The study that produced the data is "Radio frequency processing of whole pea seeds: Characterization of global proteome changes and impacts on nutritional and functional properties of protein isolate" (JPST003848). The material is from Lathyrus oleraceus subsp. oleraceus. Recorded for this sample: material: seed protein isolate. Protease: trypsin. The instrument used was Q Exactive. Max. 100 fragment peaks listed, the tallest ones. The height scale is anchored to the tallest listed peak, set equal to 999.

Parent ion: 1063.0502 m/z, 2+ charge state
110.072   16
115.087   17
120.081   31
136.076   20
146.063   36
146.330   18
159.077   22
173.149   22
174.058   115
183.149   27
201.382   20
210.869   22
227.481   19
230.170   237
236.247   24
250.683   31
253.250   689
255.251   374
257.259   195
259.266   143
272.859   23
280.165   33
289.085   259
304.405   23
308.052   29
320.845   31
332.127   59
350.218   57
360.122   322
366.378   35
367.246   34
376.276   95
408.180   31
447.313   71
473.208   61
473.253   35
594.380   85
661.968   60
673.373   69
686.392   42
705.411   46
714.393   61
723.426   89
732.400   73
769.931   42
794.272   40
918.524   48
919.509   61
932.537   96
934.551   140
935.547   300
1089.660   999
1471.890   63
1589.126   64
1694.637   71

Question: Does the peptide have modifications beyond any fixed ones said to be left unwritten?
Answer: Yes, the following: acetylation on the N-terminus and a TMT 6/10/11-plex tag on K16.

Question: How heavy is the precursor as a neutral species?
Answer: 2124.086 Da, the result of (m/z minus 1.00728) times 2.

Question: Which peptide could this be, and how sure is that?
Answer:
- (ac)-MDAIDSVFDPLREFAK(tmt) | secure, 99%

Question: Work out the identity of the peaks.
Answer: 120.081 -> immonium F, 146.063 -> a1+, 174.058 -> b1+, 230.170 -> whole tag, 289.085 -> b2+, 332.127 -> a3+, 360.122 -> b3+, 367.246 -> int(PLR), 376.276 -> y1+, 447.313 -> y2+, 473.208 -> b4+, 594.380 -> y3+, 705.411 -> y4-H2O+, 714.393 -> int(PLREFA), 723.426 -> y4+, 1089.660 -> y7+

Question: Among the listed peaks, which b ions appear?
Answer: b1, b2, b3 and b4.

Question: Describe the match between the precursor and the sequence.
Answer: The calculated m/z equals 1063.0455; accordingly, the error equals +4.4 ppm.

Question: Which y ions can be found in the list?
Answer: y1, y2, y3, y4 and y7.